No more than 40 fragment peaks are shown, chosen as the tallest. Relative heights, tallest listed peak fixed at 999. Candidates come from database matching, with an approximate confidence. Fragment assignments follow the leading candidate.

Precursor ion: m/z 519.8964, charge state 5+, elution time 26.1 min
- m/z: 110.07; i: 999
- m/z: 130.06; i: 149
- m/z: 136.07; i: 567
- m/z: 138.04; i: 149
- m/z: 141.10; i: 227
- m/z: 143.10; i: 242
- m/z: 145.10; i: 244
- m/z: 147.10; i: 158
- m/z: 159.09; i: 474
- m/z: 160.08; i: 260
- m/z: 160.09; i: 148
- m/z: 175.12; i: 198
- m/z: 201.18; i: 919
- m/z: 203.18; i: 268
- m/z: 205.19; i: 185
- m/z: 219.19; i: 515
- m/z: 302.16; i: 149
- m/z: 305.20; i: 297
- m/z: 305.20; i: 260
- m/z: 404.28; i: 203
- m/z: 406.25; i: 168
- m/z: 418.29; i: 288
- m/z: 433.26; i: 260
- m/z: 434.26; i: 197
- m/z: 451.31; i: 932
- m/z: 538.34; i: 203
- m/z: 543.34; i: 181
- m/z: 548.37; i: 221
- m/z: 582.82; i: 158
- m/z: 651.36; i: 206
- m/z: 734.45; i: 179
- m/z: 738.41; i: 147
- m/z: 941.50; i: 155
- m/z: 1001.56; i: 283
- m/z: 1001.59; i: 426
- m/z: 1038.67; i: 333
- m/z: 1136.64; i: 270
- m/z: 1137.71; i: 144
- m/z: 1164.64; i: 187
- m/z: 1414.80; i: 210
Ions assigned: 451.31: y(1), 538.34: y(2), 1001.59: b(6), 1164.64: b(7), 582.82: b(7)^2, 651.36: b(8)^2, 1414.80: b(9), 110.07: immonium H
Ranking: {"(+304.21)-RVTWPGYHIITSAAEASK(+304.21)": 0.90}
Elemental formula: C104[13C]14H187N31[15N]2O32; Mass error: +1.0 ppm; Bond coverage: 6 of 17; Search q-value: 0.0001; Measured neutral mass: 2594.446 Da; Residues whose order the peaks leave open: R1-G6, I10-A16

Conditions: Sample species: Arachis hypogaea. Digestion of the proteins employed trypsin. Measurements were performed with TripleTOF 5600 as the instrument.